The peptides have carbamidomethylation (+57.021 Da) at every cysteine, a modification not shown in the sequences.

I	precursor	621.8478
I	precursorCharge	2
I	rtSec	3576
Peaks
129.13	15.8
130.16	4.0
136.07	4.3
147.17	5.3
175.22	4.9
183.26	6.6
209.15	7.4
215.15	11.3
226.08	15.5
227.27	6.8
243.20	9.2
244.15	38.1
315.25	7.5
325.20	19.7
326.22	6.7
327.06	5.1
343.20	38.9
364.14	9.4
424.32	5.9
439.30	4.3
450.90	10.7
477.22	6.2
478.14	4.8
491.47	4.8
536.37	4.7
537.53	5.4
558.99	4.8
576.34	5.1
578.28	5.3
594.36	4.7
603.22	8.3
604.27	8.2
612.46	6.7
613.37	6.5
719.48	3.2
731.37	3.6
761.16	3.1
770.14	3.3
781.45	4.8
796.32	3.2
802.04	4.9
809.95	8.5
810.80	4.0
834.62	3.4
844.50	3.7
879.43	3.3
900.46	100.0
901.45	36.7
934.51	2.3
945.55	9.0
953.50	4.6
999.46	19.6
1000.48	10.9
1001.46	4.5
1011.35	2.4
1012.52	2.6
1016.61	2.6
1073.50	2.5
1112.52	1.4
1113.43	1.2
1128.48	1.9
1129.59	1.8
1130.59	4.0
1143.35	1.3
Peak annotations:
- 147.17: y1 +K
- 364.14: y3 +CG
- 477.22: y4 +L
- 576.34: y5 +V
- 900.46: y8 +PLN
- 450.90: y8 2+
- 999.46: y9 +V
- 244.15: b2 +DK
- 343.20: b3 +V
- 879.43: b8
- 129.13: y1-H2O
- 226.08: b2-H2O
- 325.20: b3-H2O
- 536.37: b5-NH3
- 315.25: a3
- 901.45: y8 isotope
- 1000.48: y9 isotope
Proposed peptides: {"DKVPLNVLCGK": "99%"}
Formula: C54H95N15O16S | Monoisotopic mass: 1241.6802 Da | Explained intensity: 61% | Bond coverage: 6 of 10 | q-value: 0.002 | Precursor neutral mass: 1241.681 Da | Stretches of unproven order: D1-K2, P4-N6, C9-G10

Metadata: Origin (species): Danio rerio. Sample details: material: extracellular vesicles. enzyme=trypsin. Instrument and fragmentation method: LTQ Orbitrap, HCD. Fragment masses are of low resolution, good to about 0.5 m/z.